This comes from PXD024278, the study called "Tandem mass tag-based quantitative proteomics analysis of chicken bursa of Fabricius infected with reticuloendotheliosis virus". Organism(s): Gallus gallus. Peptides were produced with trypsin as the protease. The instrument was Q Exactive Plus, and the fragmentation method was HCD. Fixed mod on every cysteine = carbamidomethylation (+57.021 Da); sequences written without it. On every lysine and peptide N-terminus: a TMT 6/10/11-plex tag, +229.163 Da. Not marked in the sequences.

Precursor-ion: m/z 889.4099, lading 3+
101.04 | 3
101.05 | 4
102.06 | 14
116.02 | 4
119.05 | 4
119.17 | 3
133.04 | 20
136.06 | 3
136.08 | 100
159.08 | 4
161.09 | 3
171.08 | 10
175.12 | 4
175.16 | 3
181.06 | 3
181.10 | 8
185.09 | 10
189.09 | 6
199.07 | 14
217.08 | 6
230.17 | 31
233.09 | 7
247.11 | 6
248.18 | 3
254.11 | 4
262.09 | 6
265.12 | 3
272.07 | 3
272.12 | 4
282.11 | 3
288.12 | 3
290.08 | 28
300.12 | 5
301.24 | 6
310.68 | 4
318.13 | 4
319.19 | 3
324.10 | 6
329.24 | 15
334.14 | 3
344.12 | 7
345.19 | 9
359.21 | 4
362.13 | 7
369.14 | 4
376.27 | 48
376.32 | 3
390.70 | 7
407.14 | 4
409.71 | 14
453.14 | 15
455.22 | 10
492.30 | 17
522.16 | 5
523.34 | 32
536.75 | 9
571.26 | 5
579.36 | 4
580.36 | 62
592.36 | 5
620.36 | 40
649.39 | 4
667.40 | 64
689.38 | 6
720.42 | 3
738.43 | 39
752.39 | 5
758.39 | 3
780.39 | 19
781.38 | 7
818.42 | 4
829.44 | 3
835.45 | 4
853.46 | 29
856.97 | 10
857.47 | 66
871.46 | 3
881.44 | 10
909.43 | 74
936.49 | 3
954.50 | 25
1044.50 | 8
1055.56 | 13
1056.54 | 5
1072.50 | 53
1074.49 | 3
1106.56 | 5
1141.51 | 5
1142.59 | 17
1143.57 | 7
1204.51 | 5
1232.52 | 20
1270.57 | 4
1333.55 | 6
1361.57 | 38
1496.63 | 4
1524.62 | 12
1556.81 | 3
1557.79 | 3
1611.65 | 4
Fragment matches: y_1+ = 376.27 | y_2+ = 523.34 | y_3+ = 580.36 | y_4+ = 667.40 | y_5+ = 738.43 | y_6+ = 853.46 | y_7+ = 954.50 | y_8+ = 1055.56 | y_9+ = 1142.59 | b_1+ = 329.24 | b_2+ = 492.30 | b_3+ = 620.36 | b_4+ = 780.39 | b_5+ = 909.43 | b_6+ = 1072.50 | b_7+ = 1232.52 | b_8+ = 1361.57 | b_9+ = 1524.62 | b_10+ = 1611.65 | y_5-H2O+ = 720.42 | y_6-H2O+ = 835.45 | a_1+ = 301.24 | a_3+ = 592.36 | a_5+ = 881.44 | a_6+ = 1044.50 | a_9+ = 1496.63 | internal-AS = 159.08 | internal-ST-CO = 161.09 | internal-ST-H2O = 171.08 | internal-ST = 189.09 | internal-TD-H2O = 199.07 | internal-TD = 217.08 | internal-CE-CO = 262.09 | internal-CE-H2O = 272.07 | internal-TDA = 288.12 | internal-CE = 290.08 | internal-TTD-H2O = 300.12 | internal-TTD = 318.13 | internal-YC = 324.10 | internal-CEY = 453.14 | E immonium = 102.06 | C(cam) immonium = 133.04 | Y immonium = 136.08 | intact tag = 230.17
Proposed peptide: VYQCEYCEYSTTDASGFK [0.99]
PTMs: only the fixed ones; Precursor error: -0.1 ppm; Share of listed intensity explained: 73%; Bond coverage: 17 of 17; Order not fixed by the main ion series: none